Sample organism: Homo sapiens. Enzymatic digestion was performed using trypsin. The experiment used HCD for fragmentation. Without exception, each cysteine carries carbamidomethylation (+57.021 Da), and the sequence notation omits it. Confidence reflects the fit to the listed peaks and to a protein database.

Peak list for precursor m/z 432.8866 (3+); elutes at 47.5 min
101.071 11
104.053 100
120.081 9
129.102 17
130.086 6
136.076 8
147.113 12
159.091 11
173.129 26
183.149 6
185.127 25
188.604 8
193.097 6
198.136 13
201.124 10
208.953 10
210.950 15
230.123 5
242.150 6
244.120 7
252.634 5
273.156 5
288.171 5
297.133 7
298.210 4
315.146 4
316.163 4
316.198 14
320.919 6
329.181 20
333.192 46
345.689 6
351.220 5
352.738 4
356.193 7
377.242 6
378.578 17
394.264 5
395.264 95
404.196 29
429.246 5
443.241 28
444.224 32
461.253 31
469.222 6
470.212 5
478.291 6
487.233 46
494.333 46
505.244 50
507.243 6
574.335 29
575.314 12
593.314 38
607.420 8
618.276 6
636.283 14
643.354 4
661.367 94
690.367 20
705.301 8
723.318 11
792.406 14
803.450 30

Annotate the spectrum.
147.113	y(1)
333.192	y(2)
461.253	y(3)
574.335	y(4)
661.367	y(5)
792.406	y(6)
273.156	b(3)
404.196	b(4)
505.244	b(5)
636.283	b(6)
723.318	b(7)
129.102	y(1)-H2O
130.086	y(1)-NH3
316.163	y(2)-NH3
443.241	y(3)-H2O
444.224	y(3)-NH3
643.354	y(5)-H2O
487.233	b(5)-H2O
244.120	b(5)-H2O++
618.276	b(6)-H2O
705.301	b(7)-H2O
173.129	int(SI-CO)
201.124	int(SI)
242.150	int(IQ)
315.146	int(QW)
329.181	int(SIQ)
101.071	imm Q
104.053	imm M
159.091	imm W

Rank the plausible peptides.
KGSMTMSIQWK
Confidence: firm, 99%

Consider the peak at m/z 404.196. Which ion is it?
It is b(4) at m/z 404.196: the first 4 residues (KGSM), charge 1+.

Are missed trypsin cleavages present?
Yes: after K1 (1 in all).

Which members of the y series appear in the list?
y1, y2, y3, y4, y5 and y6.